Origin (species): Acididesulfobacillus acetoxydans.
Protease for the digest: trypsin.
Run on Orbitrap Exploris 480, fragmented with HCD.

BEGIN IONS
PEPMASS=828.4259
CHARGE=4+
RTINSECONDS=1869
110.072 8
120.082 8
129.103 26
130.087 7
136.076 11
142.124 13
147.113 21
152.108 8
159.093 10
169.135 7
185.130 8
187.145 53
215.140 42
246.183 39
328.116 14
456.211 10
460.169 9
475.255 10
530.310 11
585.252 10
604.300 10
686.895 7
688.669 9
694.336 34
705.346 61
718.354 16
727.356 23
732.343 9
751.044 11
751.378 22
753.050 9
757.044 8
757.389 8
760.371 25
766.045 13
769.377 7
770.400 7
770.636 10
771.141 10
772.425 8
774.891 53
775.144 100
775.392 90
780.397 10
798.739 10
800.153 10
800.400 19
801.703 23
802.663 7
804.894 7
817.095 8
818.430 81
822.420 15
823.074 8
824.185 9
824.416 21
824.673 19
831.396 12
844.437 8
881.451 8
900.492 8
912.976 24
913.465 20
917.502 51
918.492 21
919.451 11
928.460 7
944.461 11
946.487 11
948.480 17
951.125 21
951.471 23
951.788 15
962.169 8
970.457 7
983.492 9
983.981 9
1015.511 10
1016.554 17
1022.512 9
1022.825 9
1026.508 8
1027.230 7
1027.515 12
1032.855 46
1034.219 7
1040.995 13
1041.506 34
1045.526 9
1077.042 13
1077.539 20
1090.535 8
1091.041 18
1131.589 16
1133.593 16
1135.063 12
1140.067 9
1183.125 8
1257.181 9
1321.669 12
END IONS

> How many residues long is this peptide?
The peptide is 30 residues long.

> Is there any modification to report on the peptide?
Modifications to report: none.

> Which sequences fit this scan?
LTPDDKEFVLAWAHQAGGDKDVVITENDVK (confidence 99%)

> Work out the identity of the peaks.
775.14: y28⁴⁺ M+1; 775.39: y28⁴⁺ M+2; 818.43: y7; 705.35: y6; 187.15: a2; 774.89: y28⁴⁺; 917.50: y8; 1032.86: y28³⁺; 215.14: b2; 246.18: y2; 1041.51: y19²⁺; 129.10: y1-H2O; 912.98: y17²⁺; 727.36: b20³⁺; 147.11: y1; 1077.54: y20²⁺ M+1; 800.40: y7-H2O; 1091.04: b20²⁺ M+1; 1016.55: y9; 948.48: y18²⁺; 1131.59: y10; 1133.59: y21²⁺; 718.35: y20³⁺; 328.12: internal-PDD; 1077.04: y20²⁺; 1027.52: b9-H2O; 456.21: internal-PDDK; 475.26: y4; 798.74: b22³⁺; 585.25: internal-PDDKE; 800.15: y29⁴⁺; 159.09: Imm-W; 604.30: y5; 780.40: y15²⁺; 1022.51: b28³⁺; 1045.53: b9; 824.19: parent-NH3⁴⁺; 460.17: internal-TEND; 110.07: Imm-H; 1026.51: b19²⁺; 962.17: y26³⁺; 1090.54: b20²⁺; 1183.13: y22²⁺; 185.13: internal-LA; 120.08: Imm-F; 844.44: y16²⁺; 928.46: b8-H2O; 130.09: y1-NH3